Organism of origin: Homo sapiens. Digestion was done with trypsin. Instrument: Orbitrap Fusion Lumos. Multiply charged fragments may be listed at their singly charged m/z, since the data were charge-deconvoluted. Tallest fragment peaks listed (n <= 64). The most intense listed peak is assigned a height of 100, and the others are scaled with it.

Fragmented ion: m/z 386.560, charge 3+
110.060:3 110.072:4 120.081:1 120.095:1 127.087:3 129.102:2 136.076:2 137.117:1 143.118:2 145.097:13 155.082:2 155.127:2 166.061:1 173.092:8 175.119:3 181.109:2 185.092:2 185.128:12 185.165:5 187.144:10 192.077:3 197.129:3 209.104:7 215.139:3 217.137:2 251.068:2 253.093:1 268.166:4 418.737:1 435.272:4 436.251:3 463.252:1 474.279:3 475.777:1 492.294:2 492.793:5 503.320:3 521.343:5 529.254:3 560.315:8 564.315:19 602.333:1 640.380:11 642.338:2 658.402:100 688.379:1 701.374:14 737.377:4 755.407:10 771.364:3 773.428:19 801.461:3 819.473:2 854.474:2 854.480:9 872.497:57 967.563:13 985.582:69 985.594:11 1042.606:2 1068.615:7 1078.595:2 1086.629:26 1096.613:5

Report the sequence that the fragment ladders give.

The precursor sits at m/z 386.560 with charge 3+, so the neutral mass is 1156.658 Da.

y series (read from the C-terminus; start 19.018, water plus a proton):
y1 185.128: +166.110 = R(+10.01)
y? 521.343: +336.215 = an unread stretch
y? 658.402: +137.059 = H
y? 773.428: +115.026 = D
y? 872.497: +99.069 = V
y? 985.582: +113.085 = L/I
y? 1086.629: +101.047 = T
MH+ minus the last y ion: 71.04 = A

So far the sequence reads ATLVDH<336.215>R[+10.0083], with masses in place of the unread parts. Read L as L or I.

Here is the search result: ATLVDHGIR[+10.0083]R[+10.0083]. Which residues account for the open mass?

336.215: GIR[+10.0083], 336.215 by calculation
Peptide mass: 1156.658 Da (calculated).

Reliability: firm, 99%
Explained peaks:
imm. H: 110.072
a2: 145.097
b2-H2O: 155.082
b2: 173.092
y1: 185.128
int. TL-CO: 187.144
int. TL-H2O: 197.129
int. TL: 215.139
int. DH: 253.093
b3-H2O: 268.166
int. HGIR[+10.0083]: 474.279
y4: 521.343
y5: 658.402
y6: 773.428
y7-H2O: 854.480
y7: 872.497
y8-H2O: 967.563
y8: 985.582
y9-H2O: 1068.615
y9: 1086.629